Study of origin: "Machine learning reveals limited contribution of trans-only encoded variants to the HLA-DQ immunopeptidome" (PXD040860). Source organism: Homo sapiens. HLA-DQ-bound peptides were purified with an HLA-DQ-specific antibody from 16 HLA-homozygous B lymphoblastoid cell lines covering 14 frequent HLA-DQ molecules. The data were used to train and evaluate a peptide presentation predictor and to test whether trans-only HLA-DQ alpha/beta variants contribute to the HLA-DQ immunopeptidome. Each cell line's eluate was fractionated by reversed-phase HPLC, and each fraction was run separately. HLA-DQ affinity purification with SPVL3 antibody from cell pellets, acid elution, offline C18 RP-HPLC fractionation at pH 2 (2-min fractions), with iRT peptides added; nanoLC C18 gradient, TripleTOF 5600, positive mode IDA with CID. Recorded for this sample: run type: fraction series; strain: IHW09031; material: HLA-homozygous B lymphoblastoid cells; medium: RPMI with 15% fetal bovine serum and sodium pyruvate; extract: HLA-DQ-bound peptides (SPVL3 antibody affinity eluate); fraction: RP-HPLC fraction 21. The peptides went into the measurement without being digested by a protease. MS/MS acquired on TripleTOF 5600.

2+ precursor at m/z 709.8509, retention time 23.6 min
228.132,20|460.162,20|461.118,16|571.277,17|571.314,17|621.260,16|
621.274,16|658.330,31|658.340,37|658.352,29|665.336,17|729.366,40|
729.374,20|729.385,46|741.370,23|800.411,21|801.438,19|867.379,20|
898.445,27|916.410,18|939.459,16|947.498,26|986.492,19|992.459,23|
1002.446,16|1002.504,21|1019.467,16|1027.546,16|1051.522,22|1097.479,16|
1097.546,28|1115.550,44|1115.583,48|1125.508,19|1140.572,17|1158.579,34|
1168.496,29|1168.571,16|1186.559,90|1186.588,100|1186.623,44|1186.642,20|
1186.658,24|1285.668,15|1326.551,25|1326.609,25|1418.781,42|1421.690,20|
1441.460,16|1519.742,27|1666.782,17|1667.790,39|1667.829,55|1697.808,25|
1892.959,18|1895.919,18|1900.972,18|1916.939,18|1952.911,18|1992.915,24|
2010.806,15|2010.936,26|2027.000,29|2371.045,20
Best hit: LNEDLRSWTAVD (prob. 99%)
Mods: none
Molecular formula: C61H95N17O22
Precursor mass error: +2.5 ppm
Intensity explained: 18%
Bond coverage: 6 of 11
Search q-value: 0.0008
Stretches of unproven order: L1-N2, E3-D4, L5-R6, S7-T9
Ions assigned:
| m/z | ion |
|---|---|
| 1186.588 | b10 |
| 1115.550 | b9 |
| 1158.579 | a10 |
| 1097.546 | b9-H2O |
| 947.498 | y8 |
| 741.370 | b6 |
| 228.132 | b2 |
| 1168.571 | b10-H2O |
| 1285.668 | b11 |